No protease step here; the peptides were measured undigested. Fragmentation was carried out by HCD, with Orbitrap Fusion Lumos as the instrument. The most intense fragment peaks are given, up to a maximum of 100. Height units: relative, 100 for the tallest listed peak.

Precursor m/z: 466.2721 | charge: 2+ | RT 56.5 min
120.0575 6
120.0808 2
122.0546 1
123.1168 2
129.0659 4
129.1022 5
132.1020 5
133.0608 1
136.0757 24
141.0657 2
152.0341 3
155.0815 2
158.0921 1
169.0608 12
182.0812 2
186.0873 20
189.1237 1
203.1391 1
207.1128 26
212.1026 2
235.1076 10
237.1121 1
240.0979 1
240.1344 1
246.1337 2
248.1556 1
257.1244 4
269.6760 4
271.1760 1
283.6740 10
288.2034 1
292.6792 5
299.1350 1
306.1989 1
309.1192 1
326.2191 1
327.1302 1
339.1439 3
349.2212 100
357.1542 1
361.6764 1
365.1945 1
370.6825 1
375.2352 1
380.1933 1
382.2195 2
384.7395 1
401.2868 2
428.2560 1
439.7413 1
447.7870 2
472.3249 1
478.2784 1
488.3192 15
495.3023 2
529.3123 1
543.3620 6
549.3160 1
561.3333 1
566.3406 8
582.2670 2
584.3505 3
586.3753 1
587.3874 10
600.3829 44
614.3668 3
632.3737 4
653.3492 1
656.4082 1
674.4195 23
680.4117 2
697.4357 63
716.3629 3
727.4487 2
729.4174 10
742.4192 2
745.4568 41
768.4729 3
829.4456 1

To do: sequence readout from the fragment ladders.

The neutral mass of the precursor (m/z 466.2721, 2+) is 930.530 Da.

The y series goes from the C-terminus, and its starting value is water plus a proton (19.018):
y1 132.1020: +113.0842 = L/I
y2 203.1391: +71.0371 = A
y4 472.3249: +269.1858 = a gap, perhaps L/I + R
y5 543.3620: +71.0371 = A
y6 600.3829: +57.0209 = G
y7 697.4357: +97.0528 = P
y8 768.4729: +71.0372 = A
From the last y ion to the intact peptide (MH+): 163.06 = Y

Reading, N- to C-terminus: YAPGA[269.1858]AL (unresolved stretches are given as masses). Each L may be isoleucine.

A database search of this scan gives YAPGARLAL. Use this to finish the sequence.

269.1858 Da is RL, whose residues add up to 269.185.
Peptide mass: 930.529 Da (calculated).

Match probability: 0.99
Labelled peaks: 129.0659 [int. GA], 132.1020 [y1+], 136.0757 [imm(Y)], 155.0815 [int. PG], 203.1391 [y2+], 207.1128 [a2+], 235.1076 [b2+], 349.2212 [y7++], 382.2195 [int. PGAR], 384.7395 [y8++], 472.3249 [y4+], 495.3023 [int. PGARL], 543.3620 [y5+], 566.3406 [int. PGARLA], 600.3829 [y6+], 680.4117 [y7-NH3+], 697.4357 [y7+], 768.4729 [y8+]
Likely also present: GQASVSLRL, 2+, precursor 465.77. Ions: 186.0873 [b2+], 257.1244 [b3+], 288.2034 [y2+], 401.2868 [y3+], 488.3192 [y4+], 587.3874 [y5+], 674.4195 [y6+], 745.4568 [y7+]